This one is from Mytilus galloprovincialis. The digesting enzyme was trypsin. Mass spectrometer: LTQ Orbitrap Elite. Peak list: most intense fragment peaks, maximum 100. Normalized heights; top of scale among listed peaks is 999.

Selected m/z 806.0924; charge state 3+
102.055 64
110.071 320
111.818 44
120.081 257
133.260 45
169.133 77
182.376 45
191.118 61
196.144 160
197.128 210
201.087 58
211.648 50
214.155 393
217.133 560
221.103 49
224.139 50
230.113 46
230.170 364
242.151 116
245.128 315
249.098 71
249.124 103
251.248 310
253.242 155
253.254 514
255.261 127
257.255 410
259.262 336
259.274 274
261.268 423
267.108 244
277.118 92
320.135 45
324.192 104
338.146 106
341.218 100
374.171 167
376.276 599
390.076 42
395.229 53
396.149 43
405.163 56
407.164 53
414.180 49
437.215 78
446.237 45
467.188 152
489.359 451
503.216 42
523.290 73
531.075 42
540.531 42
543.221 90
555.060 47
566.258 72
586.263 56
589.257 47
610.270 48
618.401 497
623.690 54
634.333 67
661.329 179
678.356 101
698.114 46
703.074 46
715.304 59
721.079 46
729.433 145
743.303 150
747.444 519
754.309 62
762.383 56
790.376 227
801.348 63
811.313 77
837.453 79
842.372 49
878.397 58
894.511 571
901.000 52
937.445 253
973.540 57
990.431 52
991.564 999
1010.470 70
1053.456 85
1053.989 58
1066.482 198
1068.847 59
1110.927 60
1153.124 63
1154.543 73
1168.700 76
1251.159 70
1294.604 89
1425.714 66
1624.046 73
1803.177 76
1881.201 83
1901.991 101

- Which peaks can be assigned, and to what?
  991.564  y6
376.276  y1
894.511  y5
217.133  internal PF-CO
747.444  y4
618.401  y3
489.359  y2
214.155  a2
230.170  intact tag
110.071  imm. H
245.128  internal PF
120.081  imm. F
937.445  b8-NH3
267.108  internal EH
790.376  b7-NH3
1066.482  b9-NH3
661.329  b6-NH3
374.171  internal PFE
467.188  internal AEHE
729.433  y4-H2O
242.151  b2
338.146  internal AEH
324.192  b3-NH3
249.124  internal EF-CO
678.356  b6
341.218  b3
277.118  internal EF
543.221  internal EHEF
1294.604  b12-H2O
437.215  internal VAEH
523.290  b5-H2O
1154.543  b10
249.098  internal EH-H2O
102.055  imm. E
201.087  internal AE
395.229  b4-NH3
224.139  b2-H2O
414.180  internal HEF
230.113  internal AGT
320.135  internal AEH-H2O
396.149  internal EHE
503.216  internal PFEE

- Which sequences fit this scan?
  QIVAEHEFEAGTLPFEELK[TMT6plex] (0.99)